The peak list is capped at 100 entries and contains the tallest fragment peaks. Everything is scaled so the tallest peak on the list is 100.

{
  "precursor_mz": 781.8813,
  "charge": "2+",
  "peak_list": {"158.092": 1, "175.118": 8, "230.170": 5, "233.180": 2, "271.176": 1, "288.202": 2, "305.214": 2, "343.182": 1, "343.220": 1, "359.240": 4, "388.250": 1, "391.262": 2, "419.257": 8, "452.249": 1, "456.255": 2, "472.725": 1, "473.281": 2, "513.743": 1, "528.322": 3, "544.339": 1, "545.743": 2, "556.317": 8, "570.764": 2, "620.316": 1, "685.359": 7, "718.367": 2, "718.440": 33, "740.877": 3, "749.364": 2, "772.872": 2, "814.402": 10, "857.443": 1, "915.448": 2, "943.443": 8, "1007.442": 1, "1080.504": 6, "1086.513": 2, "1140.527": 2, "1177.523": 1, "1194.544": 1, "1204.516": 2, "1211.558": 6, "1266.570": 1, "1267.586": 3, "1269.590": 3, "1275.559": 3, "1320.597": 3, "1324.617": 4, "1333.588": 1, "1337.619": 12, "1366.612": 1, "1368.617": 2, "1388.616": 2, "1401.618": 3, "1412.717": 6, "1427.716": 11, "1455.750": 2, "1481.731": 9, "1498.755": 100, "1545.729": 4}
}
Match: (tmtpro)-NHEEEM(ox)NALR
Estimated probability: 0.99
Formula: C57[13C]7H104N18[15N]2O23S; Explained intensity: 29%; Bond coverage: 9 of 9; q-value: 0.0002; Measured neutral mass: 1561.748 Da; Stretches of unproven order: none
Marked peaks:
158.09  y1-NH3
175.12  y1
271.18  y2-NH3
288.20  y2
305.21  tag ion
359.24  y3
391.26  a1
419.26  b1
456.26  y4-NH3
473.28  y4
528.32  a2
545.74  b6 2+
556.32  b2
620.32  y5
685.36  b3
749.36  y6
772.87  p-H2O 2+
814.40  b4
915.45  a5
943.44  b5
1007.44  y8
1080.50  y9-CH4SO
1140.53  b7-CH4SO
1204.52  b7
1211.56  b8-CH4SO
1275.56  b8

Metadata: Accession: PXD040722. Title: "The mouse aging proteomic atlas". The biological material was derived from Mus musculus. Recorded for this sample: strain: C57BL/6J; genotype: wild type; mixed in run: ages 6, 15, 24 and 30 months. The proteins had been digested by trypsin. For these measurements the instrument was Orbitrap Fusion Lumos.